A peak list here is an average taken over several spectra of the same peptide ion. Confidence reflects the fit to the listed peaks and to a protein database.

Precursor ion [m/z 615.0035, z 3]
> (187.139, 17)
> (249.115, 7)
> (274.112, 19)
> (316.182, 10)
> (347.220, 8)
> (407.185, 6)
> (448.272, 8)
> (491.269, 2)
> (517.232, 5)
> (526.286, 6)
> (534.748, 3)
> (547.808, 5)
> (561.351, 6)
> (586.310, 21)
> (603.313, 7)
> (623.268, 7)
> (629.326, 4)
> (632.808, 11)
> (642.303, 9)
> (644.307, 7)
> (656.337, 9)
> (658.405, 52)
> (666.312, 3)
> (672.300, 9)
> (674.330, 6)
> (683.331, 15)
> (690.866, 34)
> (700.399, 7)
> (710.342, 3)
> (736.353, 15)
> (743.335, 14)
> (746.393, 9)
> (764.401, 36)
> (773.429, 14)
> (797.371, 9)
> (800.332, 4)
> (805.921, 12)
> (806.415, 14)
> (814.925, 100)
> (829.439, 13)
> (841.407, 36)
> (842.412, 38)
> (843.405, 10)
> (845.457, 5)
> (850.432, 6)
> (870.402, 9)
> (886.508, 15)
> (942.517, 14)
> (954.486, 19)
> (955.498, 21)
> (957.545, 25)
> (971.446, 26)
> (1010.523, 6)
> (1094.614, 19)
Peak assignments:
| m/z | ion |
|---|---|
| 187.139 | a2 |
| 249.115 | int TF |
| 316.182 | b3 |
| 347.220 | y3 |
| 407.185 | int TFGT |
| 448.272 | y4 |
| 547.808 | y10(2+) |
| 561.351 | y5 |
| 603.313 | b6-18 |
| 632.808 | b12-18(2+) |
| 658.405 | y6 |
| 690.866 | y13(2+) |
| 764.401 | y14(2+) |
| 773.429 | y7 |
| 805.921 | y15-18(2+) |
| 806.415 | y15-17(2+) |
| 814.925 | y15(2+) |
| 886.508 | y8 |
| 957.545 | y9 |
| 1094.614 | y10 |
Possible sequences:
- TITFGTQHALDPLTTVK [near certain, 99%]
Modified residues: none
Calculated mass: 1841.9887 Da
Explained intensity: 51%
Bonds covered: 11 of 16
Order not shown by the fragments: T1-I2, G5-Q7, T15-K17

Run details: Organism(s): Zea mays. Note that fragmentation was by CID.